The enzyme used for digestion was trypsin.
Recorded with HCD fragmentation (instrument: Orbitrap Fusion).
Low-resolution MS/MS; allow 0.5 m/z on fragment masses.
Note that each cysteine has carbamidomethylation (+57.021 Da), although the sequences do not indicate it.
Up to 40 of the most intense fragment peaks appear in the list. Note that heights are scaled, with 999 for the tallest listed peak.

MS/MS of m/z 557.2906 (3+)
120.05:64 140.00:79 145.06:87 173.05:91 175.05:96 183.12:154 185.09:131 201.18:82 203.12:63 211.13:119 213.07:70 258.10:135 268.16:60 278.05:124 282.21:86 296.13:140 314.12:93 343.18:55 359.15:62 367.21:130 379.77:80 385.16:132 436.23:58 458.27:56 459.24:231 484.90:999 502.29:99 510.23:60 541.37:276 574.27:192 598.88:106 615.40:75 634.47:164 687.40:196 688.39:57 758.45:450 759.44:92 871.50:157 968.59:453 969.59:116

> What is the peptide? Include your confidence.
ETTAADLPLAIDHFR
Confidence in the match: high, 99%

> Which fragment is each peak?
120.05: imm(F), 175.05: y1+, 203.12: a2+, 213.07: b2-H2O+, 314.12: b3-H2O+, 379.77: y6++, 385.16: b4-H2O+, 436.23: y7++, 459.24: y3+, 484.90: y8++, 541.37: y9++, 574.27: y4+, 598.88: y10++, 634.47: y11++, 687.40: y5+, 688.39: y5+ 13C, 758.45: y6+, 759.44: y6+ 13C, 871.50: y7+, 968.59: y8+, 969.59: y8+ 13C